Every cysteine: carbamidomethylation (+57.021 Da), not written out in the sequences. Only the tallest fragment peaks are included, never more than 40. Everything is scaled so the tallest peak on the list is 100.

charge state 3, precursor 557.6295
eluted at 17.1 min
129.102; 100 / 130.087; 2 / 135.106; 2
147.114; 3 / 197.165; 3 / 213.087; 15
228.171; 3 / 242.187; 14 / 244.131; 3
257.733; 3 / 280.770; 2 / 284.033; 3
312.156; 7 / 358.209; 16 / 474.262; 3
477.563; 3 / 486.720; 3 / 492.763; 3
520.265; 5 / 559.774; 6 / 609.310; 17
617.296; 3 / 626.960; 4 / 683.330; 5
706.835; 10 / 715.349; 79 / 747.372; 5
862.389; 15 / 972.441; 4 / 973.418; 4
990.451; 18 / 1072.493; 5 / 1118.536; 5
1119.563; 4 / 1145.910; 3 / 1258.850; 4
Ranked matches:
- IKPDVKQDSSNTPNK	almost certain
Modifications: none | Formula: C70H119N21O26 | Monoisotopic mass: 1669.8635 Da | Error: +1.9 ppm | Matched intensity: 86% | Source protein: Zinc finger protein 518A (ZNF518A, Q6AHZ1) | Protein positions: 793-807 | Species: Homo sapiens | Measured neutral mass: 1669.867 Da
What each peak is:
129.102; 100 y1-H2O / 130.087; 2 y1-NH3 / 135.106; 2 ?
147.114; 3 y1 / 197.165; 3 ? / 213.087; 15 internal PD
228.171; 3 internal VK / 242.187; 14 b2 / 244.131; 3 y2-NH3
257.733; 3 ? / 280.770; 2 ? / 284.033; 3 ?
312.156; 7 internal PDV / 358.209; 16 y3 / 474.262; 3 ?
477.563; 3 ? / 486.720; 3 y9-H2O++ / 492.763; 3 ?
520.265; 5 ? / 559.774; 6 y10++ / 609.310; 17 y11++
617.296; 3 ? / 626.960; 4 ? / 683.330; 5 ?
706.835; 10 y13-NH3++ / 715.349; 79 y13++ / 747.372; 5 y7
862.389; 15 y8 / 972.441; 4 y9-H2O / 973.418; 4 y9-NH3
990.451; 18 y9 / 1072.493; 5 ? / 1118.536; 5 y10
1119.563; 4 ? / 1145.910; 3 ? / 1258.850; 4 ?

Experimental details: Derived from Homo sapiens. Recorded for this sample: strain: U2OS; treatment: hydroxyurea; time: 2 h; extract: His10-SUMO-2 conjugate purification (denaturing). The digest was prepared with trypsin. Fragmentation type: HCD.